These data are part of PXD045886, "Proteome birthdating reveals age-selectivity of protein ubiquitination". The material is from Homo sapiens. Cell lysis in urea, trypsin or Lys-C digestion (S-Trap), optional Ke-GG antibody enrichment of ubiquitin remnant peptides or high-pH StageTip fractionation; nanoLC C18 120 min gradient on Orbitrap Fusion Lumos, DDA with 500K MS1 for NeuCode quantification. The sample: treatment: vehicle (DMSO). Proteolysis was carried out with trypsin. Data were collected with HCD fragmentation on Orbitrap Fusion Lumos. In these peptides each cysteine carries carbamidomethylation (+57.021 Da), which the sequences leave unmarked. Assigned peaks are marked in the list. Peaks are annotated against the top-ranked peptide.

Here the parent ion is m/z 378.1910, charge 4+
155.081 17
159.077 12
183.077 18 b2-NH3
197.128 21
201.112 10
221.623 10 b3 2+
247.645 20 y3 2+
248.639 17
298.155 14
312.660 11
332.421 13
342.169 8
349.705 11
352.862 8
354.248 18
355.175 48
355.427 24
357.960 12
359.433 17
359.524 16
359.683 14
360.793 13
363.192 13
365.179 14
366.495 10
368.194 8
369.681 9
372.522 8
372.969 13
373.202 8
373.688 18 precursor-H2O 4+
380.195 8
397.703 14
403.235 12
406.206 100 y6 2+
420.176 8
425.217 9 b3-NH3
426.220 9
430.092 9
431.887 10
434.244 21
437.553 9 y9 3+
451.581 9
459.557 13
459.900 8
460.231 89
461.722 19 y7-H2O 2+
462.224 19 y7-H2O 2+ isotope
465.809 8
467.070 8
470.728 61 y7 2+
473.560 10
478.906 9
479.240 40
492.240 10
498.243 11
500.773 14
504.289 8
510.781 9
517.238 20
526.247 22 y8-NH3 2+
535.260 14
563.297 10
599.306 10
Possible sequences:
1) QAK[GG]QESTEYRR	98%
Mods: a diglycine remnant of ubiquitin on K3
Elemental formula: C61H100N22O23
Intensity explained: 28%
Backbone bonds with an ion: 5 of 10
Precursor neutral mass: 1508.735 Da